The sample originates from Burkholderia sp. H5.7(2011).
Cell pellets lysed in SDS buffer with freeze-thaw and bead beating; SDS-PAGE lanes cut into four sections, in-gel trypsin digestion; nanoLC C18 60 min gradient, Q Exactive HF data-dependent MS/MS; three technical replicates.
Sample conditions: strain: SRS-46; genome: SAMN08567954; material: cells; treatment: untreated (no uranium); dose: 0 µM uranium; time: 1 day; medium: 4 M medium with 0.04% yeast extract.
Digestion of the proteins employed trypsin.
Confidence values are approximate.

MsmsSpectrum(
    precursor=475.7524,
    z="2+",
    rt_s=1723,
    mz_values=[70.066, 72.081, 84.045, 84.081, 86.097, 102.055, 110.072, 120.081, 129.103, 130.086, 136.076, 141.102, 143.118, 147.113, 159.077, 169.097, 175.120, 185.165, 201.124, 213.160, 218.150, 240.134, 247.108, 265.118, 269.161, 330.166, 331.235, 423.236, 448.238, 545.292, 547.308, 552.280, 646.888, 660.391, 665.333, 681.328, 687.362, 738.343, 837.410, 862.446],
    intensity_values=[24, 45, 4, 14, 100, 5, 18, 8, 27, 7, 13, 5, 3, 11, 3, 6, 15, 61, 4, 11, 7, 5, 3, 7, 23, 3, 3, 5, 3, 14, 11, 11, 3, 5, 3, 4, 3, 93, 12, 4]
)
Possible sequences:
#1 LVGEETFR (99%)
PTMs: none | Calculated monoisotopic mass: 949.4869 Da | Explained intensity: 62% | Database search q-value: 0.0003 | Neutral mass: 949.490 Da | Order not shown by the fragments: T6-F7
Peaks accounted for: 86.097 is imm. L/I; 738.343 is y6; 185.165 is a2; 72.081 is imm. V; 175.120 is y1; 837.410 is y7; 213.160 is b2; 552.280 is y4; 120.081 is imm. F; 423.236 is y3; 102.055 is imm. E; 84.045 is imm. E-H2O; 681.328 is y5